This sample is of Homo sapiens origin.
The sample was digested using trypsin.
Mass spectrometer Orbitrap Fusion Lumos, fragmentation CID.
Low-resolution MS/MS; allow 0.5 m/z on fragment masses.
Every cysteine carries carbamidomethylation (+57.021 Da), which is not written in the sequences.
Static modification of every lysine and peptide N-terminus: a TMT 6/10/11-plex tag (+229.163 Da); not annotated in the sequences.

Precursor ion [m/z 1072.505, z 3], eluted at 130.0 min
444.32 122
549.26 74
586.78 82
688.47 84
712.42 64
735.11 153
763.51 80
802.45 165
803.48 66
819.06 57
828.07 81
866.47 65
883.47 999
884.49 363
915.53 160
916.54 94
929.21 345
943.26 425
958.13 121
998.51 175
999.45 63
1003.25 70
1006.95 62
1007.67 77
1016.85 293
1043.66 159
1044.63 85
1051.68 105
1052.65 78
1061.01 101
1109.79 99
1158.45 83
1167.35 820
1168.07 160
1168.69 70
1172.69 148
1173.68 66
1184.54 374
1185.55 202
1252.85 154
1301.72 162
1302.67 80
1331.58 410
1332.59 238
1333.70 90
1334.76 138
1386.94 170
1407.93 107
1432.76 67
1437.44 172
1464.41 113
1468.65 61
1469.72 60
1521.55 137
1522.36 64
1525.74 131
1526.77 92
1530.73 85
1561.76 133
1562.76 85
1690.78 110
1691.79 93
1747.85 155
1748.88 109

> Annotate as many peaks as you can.
y4 = 549.26 | y5 = 712.42 | y7 = 883.47 | y8 = 998.51 | y10 = 1184.54 | y11 = 1331.58 | y12 = 1468.65 | y12^2 = 735.11 | y13 = 1525.74 | y13^2 = 763.51 | y14^2 = 828.07 | y16^2 = 958.13 | y23^2 = 1386.94 | y24^2 = 1437.44 | b2 = 444.32 | b4 = 688.47 | b5 = 802.45 | b6 = 915.53 | b7 = 1043.66 | b8 = 1172.69 | b9 = 1301.72 | b10 = 1432.76 | b11 = 1561.76 | b12 = 1690.78 | b13 = 1747.85 | b14^2 = 943.26 | b15^2 = 1016.85 | b17^2 = 1109.79 | b18^2 = 1167.35 | b20^2 = 1252.85 | b22^2 = 1407.93 | b23^2 = 1464.41 | b24^2 = 1521.55 | y7-NH3 = 866.47 | y14-H2O^2 = 819.06 | b15-H2O^2 = 1007.67 | b5 isotope = 803.48 | y7 isotope = 884.49 | b6 isotope = 916.54 | y8 isotope = 999.45 | b7 isotope = 1044.63 | b8 isotope = 1173.68 | y10 isotope = 1185.55 | b9 isotope = 1302.67 | y11 isotope = 1332.59 | y12 isotope = 1469.72 | y13 isotope = 1526.77 | b11 isotope = 1562.76 | b12 isotope = 1691.79 | b13 isotope = 1748.88

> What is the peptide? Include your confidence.
ITPFNLQEEMEEGHFDADGNYFLNR [near certain, 99%]